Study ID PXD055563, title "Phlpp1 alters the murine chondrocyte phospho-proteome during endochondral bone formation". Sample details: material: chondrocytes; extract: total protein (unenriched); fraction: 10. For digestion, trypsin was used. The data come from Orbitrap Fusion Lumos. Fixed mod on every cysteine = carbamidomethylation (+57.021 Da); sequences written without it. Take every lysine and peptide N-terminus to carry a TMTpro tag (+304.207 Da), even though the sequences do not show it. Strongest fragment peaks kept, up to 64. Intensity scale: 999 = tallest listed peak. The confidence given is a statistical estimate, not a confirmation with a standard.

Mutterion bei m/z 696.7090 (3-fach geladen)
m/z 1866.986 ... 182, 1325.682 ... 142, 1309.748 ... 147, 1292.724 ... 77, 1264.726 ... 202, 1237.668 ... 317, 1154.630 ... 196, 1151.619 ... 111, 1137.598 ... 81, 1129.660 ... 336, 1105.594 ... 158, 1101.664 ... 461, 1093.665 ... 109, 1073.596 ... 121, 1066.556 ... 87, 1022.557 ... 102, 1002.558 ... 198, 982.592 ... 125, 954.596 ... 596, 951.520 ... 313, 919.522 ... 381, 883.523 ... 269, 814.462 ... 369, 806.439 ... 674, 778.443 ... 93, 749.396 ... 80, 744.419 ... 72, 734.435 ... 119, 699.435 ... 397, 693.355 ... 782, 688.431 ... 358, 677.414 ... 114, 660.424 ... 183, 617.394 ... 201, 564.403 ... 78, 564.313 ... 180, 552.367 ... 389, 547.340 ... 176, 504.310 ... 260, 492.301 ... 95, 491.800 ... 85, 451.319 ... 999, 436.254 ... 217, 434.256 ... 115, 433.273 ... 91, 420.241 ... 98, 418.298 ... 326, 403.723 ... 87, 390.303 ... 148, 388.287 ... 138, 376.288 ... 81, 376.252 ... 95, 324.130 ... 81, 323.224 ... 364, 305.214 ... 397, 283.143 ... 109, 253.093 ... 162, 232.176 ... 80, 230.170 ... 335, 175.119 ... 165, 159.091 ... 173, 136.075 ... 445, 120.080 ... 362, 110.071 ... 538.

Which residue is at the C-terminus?
K, lysine.

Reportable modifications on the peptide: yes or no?
Yes. What should be reported: oxidation on M6.

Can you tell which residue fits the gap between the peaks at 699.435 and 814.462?
Gap 115.027: aspartate (D), residue mass 115.027.

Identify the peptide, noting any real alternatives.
{"MQELLM(ox)AHDFTK": "almost certain"}

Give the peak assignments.
110.071 [imm H] | 120.080 [imm F] | 305.214 [cleaved tag] | 324.130 [AHD internal] | 436.254 [b1] | 451.319 [y1] | 552.367 [y2] | 564.313 [b2] | 693.355 [b3] | 699.435 [y3] | 778.443 [a4] | 806.439 [b4] | 814.462 [y4] | 919.522 [b5] | 951.520 [y5] | 1002.558 [b6-CH4SO] | 1022.557 [y6] | 1066.556 [b6] | 1073.596 [b7-CH4SO] | 1105.594 [y7-CH4SO] | 1137.598 [b7] | 1325.682 [b9-CH4SO]

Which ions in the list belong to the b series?
b1, b2, b3, b4, b5, b6 and b7.

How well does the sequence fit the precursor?
The calculated m/z is 696.7086, so the error is +0.5 ppm.

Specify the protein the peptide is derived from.
EH domain-containing protein 2 (Ehd2, Q8BH64), residues 359 to 370.

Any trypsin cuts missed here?
No missed sites.